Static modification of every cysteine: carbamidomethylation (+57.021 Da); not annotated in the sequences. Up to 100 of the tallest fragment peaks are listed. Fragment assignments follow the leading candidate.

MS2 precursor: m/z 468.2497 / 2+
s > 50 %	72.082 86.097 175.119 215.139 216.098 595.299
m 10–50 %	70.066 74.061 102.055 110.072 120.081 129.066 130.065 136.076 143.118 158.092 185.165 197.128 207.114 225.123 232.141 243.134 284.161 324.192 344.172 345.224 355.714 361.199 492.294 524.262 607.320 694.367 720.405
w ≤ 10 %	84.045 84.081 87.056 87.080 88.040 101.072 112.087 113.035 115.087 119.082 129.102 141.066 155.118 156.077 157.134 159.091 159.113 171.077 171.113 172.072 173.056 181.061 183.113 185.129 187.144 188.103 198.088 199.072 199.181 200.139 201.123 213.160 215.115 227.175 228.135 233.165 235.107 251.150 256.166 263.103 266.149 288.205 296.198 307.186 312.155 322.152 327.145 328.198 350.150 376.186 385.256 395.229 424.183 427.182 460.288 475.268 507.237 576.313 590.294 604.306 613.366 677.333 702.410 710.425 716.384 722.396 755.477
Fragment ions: 74.06 -> a1, 86.10 -> immonium L/I, 87.06 -> immonium N, 88.04 -> immonium D, 112.09 -> immonium R-NH3, 120.08 -> immonium F, 158.09 -> y1-NH3, 175.12 -> y1, 188.10 -> a2, 198.09 -> b2-H2O, 199.07 -> b2-NH3, 215.12 -> y2-NH3, 216.10 -> b2, 232.14 -> y2, 312.16 -> b3-NH3, 328.20 -> y3-NH3, 345.22 -> y3, 376.19 -> int. IDF, 427.18 -> b4-NH3, 475.27 -> y4-NH3, 492.29 -> y4, 590.29 -> y5-NH3, 607.32 -> y5, 720.41 -> y6
Best match: TNIDFLGR - firm
Calculated monoisotopic mass: 934.4872 Da; Mass error: -2.5 ppm; Intensity explained: 36%; Bonds covered: 6 of 7; From protein: Pyruvate carboxylase (FRAAL0680, Q0RSV0); Neutral mass: 934.485 Da; Order not fixed by the main ion series: T1-N2

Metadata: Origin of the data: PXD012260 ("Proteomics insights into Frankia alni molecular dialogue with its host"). Taxonomy: Frankia alni ACN14a. Peptides were generated by digestion with trypsin. Acquisition was done on Q Exactive.